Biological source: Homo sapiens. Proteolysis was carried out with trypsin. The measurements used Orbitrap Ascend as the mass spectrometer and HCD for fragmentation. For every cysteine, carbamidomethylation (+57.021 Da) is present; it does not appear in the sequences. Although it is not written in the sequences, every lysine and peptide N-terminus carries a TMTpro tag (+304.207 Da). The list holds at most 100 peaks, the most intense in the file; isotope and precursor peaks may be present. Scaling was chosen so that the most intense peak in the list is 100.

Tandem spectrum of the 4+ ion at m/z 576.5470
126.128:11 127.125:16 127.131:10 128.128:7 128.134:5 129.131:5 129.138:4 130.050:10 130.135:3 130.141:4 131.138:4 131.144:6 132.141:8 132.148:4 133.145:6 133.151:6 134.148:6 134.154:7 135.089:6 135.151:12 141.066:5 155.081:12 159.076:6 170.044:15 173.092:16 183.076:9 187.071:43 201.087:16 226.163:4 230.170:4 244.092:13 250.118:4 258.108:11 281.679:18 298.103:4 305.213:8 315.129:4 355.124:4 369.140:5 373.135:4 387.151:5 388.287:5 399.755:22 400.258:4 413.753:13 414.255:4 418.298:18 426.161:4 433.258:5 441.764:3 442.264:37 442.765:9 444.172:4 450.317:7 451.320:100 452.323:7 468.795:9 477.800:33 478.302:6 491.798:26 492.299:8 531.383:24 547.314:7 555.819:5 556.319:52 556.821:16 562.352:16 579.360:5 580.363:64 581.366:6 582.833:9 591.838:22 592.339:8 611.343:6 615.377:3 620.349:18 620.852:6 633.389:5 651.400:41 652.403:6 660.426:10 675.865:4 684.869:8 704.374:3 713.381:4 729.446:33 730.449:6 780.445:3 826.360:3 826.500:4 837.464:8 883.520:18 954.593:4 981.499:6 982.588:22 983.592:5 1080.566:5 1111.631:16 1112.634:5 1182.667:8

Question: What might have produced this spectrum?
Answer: LLES(ph)PGVEAGEGEAEK
Chance of being right: 0.99
Runners-up: none

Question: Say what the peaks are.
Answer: 126.128: reporter ion, 127.125: reporter ion, 127.131: reporter ion, 128.128: reporter ion, 128.134: reporter ion, 129.131: reporter ion, 129.138: reporter ion, 130.135: reporter ion, 130.141: reporter ion, 131.138: reporter ion, 131.144: reporter ion, 132.141: reporter ion, 132.148: reporter ion, 133.145: reporter ion, 133.151: reporter ion, 134.148: reporter ion, 134.154: reporter ion, 135.151: reporter ion, 155.081: int PG, 159.076: int GE-CO, 173.092: int EA-CO, 183.076: int EA-H2O, 187.071: int GE, 201.087: int EA, 226.163: y1++, 244.092: int GEG, 258.108: int EAG, 281.679: y2-H2O++, 305.213: intact tag, 315.129: int AGEG, 373.135: int GEGE, 387.151: int EAGE, 418.298: b1+, 451.320: y1+, 452.323: y1+ isotope, 531.383: b2+, 562.352: y2-H2O+, 580.363: y2+, 581.366: y2+ isotope, 633.389: y3-H2O+, 651.400: y3+, 652.403: y3+ isotope, 660.426: b3+, 729.446: b4-H3PO4+, 730.449: b4-H3PO4+ isotope, 780.445: y4+, 826.500: b5-H3PO4+, 837.464: y5+, 883.520: b6-H3PO4+, 981.499: b6+, 982.588: b7-H3PO4+, 983.592: b7-H3PO4+ isotope, 1080.566: b7+, 1111.631: b8-H3PO4+, 1112.634: b8-H3PO4+ isotope, 1182.667: b9-H3PO4+

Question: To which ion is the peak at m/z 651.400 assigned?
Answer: At m/z 651.400: y3+, corresponding to the last 3 residues (AEK), charge 1+.

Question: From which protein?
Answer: Phostensin (PPP1R18, Q6NYC8), residues 365 to 380.

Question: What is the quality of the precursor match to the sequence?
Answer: Referenced to the computed m/z of 576.5470, the error is -0.1 ppm.